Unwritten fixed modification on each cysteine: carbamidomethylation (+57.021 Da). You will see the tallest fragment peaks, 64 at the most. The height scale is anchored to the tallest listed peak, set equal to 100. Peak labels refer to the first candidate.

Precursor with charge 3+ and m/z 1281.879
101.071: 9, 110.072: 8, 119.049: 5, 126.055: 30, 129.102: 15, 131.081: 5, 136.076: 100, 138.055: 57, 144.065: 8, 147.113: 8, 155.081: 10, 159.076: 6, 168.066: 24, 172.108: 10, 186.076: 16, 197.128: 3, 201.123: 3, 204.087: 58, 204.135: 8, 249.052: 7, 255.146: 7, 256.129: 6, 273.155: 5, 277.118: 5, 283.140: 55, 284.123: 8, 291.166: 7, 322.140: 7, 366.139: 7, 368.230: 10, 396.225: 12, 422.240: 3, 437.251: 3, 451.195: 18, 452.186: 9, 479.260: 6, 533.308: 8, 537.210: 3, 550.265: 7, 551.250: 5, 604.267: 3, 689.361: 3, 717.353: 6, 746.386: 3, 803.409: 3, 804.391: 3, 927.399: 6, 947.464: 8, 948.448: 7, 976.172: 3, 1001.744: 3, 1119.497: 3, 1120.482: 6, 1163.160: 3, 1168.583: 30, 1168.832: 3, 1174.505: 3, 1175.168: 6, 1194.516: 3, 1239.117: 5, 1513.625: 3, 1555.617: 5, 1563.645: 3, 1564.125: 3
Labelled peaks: 147.113 -> y1, 204.135 -> y2, 291.166 -> y3, 451.195 -> y4, 550.265 -> y5, 746.386 -> y7, 803.409 -> y8, 947.464 -> y10, 1119.497 -> y12, 1563.645 -> y30^2+, 1174.505 -> y34^3+, 159.076 -> b2, 322.140 -> b3, 604.267 -> b6, 717.353 -> b7, 129.102 -> y1-18, 273.155 -> y3-18, 551.250 -> y12-18^2+, 1120.482 -> y22-17^2+, 131.081 -> a2, 689.361 -> a7, 283.140 -> int. PGQ, 396.225 -> int. PGQI, 101.071 -> immonium Q, 136.076 -> immonium Y
Peptide matches:
  SAYPGQITSN(+0.98)MFCAGYLEGGKDSCQGDSGGPVVCSGK with an M+1 precursor	0.25
  SAYPGQITSN(+0.98)MFCAGYLEGGKDSCQ(+0.98)GDSGGPVVCSGK	0.20
  SAYPGQITSNMFCAGYLEGGKDSCQ(+0.98)GDSGGPVVCSGK with an M+1 precursor	0.05
  anything else	0.50
The 1 Da shift has two readings: isotope or deamidation.
Neutral mass: 3842.615 Da (M+1 peak)

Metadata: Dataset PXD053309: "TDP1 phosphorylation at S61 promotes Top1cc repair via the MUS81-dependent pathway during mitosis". The sample under study is from Homo sapiens. Digestion enzyme: trypsin. Instrument: Q Exactive (fragmentation by HCD).